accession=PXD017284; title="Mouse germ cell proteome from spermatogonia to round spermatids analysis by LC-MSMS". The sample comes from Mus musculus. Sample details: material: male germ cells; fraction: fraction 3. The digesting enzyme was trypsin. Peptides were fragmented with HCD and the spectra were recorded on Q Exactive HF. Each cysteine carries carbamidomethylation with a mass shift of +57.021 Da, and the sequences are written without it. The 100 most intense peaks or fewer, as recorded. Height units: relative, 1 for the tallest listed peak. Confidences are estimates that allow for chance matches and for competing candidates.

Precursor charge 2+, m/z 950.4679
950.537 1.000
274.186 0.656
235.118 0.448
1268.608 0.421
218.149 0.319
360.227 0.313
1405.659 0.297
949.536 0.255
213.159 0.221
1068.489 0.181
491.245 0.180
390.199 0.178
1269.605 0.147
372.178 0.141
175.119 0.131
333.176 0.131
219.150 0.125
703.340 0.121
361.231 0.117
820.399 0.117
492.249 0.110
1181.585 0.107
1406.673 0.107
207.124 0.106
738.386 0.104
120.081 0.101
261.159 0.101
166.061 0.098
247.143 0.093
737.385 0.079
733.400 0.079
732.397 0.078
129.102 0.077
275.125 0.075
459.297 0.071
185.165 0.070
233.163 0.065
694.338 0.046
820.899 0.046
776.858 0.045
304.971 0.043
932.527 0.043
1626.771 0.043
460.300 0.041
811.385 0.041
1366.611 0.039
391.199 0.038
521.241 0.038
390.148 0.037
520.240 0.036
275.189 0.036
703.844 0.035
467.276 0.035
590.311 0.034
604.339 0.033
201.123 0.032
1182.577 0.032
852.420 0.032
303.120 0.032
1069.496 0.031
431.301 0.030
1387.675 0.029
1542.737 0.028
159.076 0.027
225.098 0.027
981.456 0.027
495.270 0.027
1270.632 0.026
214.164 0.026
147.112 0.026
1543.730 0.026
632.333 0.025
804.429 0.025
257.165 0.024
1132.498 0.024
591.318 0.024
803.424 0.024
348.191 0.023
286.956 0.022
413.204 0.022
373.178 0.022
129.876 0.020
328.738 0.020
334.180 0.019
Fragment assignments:
120.081,immonium F
175.119,y1
201.123,int SI
207.124,int PH-28
225.098,int HS
233.163,a2
235.118,int PH
257.165,y2-17
261.159,b2
274.186,y2
275.125,int HH
275.189,y2 M+1
372.178,int PHH
373.178,int PHH M+1
467.276,a4
491.245,y8^2
495.270,b4
632.333,b5
694.338,y12-18^2
703.340,y12^2
703.844,y12^2 M+1
811.385,y14-18^2
820.399,y14^2
820.899,y14^2 M+1
852.420,y7
981.456,y8
1068.489,y9
1069.496,y9 M+1
1181.585,y10
1268.608,y11
1269.605,y11 M+1
1387.675,y12-18
1405.659,y12
1406.673,y12 M+1
1542.737,y13
1543.730,y13 M+1
1626.771,b14
Shortlist:
1. IFPHHSISESVNYDVR, near certain
Theoretical neutral mass: 1898.9275 Da | Cleavages seen: 10 of 15 | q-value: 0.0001